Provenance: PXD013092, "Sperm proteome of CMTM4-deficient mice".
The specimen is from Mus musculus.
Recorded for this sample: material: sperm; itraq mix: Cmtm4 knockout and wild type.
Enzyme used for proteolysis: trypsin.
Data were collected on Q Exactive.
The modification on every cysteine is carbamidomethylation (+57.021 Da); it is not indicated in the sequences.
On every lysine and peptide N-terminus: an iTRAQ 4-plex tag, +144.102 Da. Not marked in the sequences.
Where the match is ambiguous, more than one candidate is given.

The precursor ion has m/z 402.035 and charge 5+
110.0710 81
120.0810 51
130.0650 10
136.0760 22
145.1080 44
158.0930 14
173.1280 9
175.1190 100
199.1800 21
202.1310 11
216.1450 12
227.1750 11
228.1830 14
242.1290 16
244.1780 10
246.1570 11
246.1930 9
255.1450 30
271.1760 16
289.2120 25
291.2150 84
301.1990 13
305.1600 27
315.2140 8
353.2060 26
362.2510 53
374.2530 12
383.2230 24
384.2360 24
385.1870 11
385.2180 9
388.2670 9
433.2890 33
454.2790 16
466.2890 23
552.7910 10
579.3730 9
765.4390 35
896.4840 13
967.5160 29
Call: AHLLADMAHISGLVAAK (prob. 99%)
Modifications: only the fixed ones
Theoretical neutral mass: 2005.1386 Da
Intensity explained: 52%
From protein: Serine hydroxymethyltransferase, mitochondrial (Shmt2, Q9CZN7)
Residues: 246-262
Residues whose order the peaks leave open: A5-D6, I10-V14
Explained peaks: {"291.2150": "y1", "362.2510": "y2", "433.2890": "y3", "216.1450": "b1", "353.2060": "b2", "466.2890": "b3", "579.3730": "b4", "765.4390": "b6", "383.2230": "b6++", "896.4840": "b7", "967.5160": "b8", "552.7910": "b9++", "199.1800": "int. LL-CO", "227.1750": "int. LL", "110.0710": "imm H", "145.1080": "intact tag"}